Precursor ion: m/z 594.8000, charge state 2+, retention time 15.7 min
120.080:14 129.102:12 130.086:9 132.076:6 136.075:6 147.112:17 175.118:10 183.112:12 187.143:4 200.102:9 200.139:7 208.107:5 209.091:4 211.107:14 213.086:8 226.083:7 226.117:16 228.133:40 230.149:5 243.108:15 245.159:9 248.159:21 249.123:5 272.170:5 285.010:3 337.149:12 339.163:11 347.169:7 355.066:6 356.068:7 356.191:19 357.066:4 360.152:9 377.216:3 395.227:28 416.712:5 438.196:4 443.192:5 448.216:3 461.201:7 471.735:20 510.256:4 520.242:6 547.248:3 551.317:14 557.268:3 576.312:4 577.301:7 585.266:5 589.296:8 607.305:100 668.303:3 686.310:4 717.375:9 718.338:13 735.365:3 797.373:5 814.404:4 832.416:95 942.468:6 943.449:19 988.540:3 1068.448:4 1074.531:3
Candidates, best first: {"LNQPQPDFTK picked at isotope +1": 0.90}
Mods: none
Molecular formula: C53H82N14O17
Theoretical neutral mass: 1186.5982 Da
Protein match: Unconventional myosin-Id (MYO1D, O94832)
Location: 985-994
Species: Homo sapiens
Residues whose order the peaks leave open: L1-N2
Peak annotations:
120.080 14 imm F
129.102 12 y1-H2O
130.086 9 y1-NH3
132.076 6 unassigned
136.075 6 unassigned
147.112 17 y1
175.118 10 unassigned
183.112 12 unassigned
187.143 4 unassigned
200.102 9 unassigned
200.139 7 a2
208.107 5 unassigned
209.091 4 unassigned
211.107 14 b2-NH3
213.086 8 PD internal
226.083 7 unassigned
226.117 16 QP internal
228.133 40 b2
230.149 5 y2-H2O
243.108 15 NQ internal
245.159 9 unassigned
248.159 21 y2
249.123 5 FT internal
272.170 5 unassigned
285.010 3 unassigned
337.149 12 unassigned
339.163 11 b3-NH3
347.169 7 unassigned
355.066 6 unassigned
356.068 7 unassigned
356.191 19 b3
357.066 4 unassigned
360.152 9 PDF internal
377.216 3 y3-H2O
395.227 28 y3
416.712 5 y7++
438.196 4 PQPD internal
443.192 5 unassigned
448.216 3 unassigned
461.201 7 PDFT internal
471.735 20 y8-H2O++
510.256 4 y4
520.242 6 unassigned
547.248 3 unassigned
551.317 14 unassigned
557.268 3 unassigned
576.312 4 unassigned
577.301 7 unassigned
585.266 5 PQPDF internal
589.296 8 y5-H2O
607.305 100 y5
668.303 3 unassigned
686.310 4 PQPDFT internal
717.375 9 unassigned
718.338 13 y6-NH3
735.365 3 y6
797.373 5 unassigned
814.404 4 y7-H2O
832.416 95 y7
942.468 6 y8-H2O
943.449 19 y8-NH3
988.540 3 unassigned
1068.448 4 unassigned
1074.531 3 unassigned

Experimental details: The sample was taken from Homo sapiens. Sample conditions: run type: fraction series; strain: HEK293; material: cells; dose: 1 mg peptide; fraction: 03. Protease used: trypsin. Fragmented by HCD.